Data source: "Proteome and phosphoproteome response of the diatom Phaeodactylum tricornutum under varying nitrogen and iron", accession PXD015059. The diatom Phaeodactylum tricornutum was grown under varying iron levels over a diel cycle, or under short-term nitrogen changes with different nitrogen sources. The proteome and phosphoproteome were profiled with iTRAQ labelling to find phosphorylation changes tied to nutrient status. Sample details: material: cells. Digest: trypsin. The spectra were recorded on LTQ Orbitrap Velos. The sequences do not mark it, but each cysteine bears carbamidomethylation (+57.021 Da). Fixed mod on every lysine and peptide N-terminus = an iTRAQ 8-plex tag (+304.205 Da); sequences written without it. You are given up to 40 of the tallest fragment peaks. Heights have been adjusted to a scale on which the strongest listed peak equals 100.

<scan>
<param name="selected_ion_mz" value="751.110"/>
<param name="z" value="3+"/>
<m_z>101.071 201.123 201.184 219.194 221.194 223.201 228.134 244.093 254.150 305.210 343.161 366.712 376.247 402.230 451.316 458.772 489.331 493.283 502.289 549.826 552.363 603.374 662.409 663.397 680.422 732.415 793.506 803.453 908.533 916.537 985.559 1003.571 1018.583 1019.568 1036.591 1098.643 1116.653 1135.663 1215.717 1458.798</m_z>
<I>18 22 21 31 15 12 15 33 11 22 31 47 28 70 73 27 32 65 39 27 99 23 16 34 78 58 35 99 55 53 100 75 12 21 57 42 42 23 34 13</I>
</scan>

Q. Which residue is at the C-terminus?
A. Lysine, written K.

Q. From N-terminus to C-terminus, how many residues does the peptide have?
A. Residues: 15.

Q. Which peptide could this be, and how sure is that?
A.
1. AINEALSLVQDIQTK | 99%

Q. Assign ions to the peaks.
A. y1 = 451.316; y2 = 552.363; y3 = 680.422; y4 = 793.506; y5 = 908.533; y6 = 1036.591; y7 = 1135.663; b1 = 376.247; b2 = 489.331; b3 = 603.374; b4 = 732.415; b5 = 803.453; b6 = 916.537; b7 = 1003.571; b8 = 1116.653; b9 = 1215.717; b11 = 1458.798; y3-18 = 662.409; y3-17 = 663.397; y6-18 = 1018.583; y6-17 = 1019.568; b7-18 = 985.559; b8-18 = 1098.643; LS internal = 201.123; IN internal = 228.134; NE internal = 244.093; VQD internal = 343.161; Imm-Q = 101.071; whole tag = 305.210

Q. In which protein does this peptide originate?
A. Uncharacterized protein (PTTT1_LOCUS44620, A0A8J9X8T6), residues 380 to 394.

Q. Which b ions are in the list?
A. b1, b2, b3, b4, b5, b6, b7, b8, b9 and b11.

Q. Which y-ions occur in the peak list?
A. y1, y2, y3, y4, y5, y6 and y7.

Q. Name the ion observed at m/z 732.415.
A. m/z: 732.415 | Ion: b4 | Description: the first 4 residues (AINE), charge 1+